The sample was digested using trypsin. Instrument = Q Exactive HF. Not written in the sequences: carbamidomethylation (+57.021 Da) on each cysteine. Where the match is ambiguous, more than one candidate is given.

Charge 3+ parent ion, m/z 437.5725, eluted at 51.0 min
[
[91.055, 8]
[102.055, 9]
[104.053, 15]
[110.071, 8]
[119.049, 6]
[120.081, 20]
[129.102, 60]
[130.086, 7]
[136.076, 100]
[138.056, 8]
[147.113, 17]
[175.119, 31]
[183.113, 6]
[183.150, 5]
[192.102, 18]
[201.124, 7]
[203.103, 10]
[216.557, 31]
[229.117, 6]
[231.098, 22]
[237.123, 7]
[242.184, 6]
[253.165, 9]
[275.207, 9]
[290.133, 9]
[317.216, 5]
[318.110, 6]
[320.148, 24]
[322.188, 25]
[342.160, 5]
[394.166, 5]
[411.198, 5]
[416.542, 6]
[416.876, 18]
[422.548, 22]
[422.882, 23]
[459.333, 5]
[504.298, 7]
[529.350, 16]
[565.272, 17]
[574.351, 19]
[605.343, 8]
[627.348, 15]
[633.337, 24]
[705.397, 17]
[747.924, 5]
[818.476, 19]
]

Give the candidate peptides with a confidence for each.
YTEVLMDAIKK
How sure: 99%

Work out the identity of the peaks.
102.055 [imm E]; 104.053 [imm M]; 129.102 [y1-H2O]; 130.086 [y1-NH3]; 136.076 [imm Y]; 147.113 [y1]; 237.123 [a2]; 275.207 [y2]; 318.110 [int MDA]; 394.166 [b3]; 459.333 [y4]; 574.351 [y5]; 705.397 [y6]; 818.476 [y7]

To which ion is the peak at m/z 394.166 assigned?
Peak m/z 394.166 -> b3: the first 3 residues (YTE), charge 1+.

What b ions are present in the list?
b3.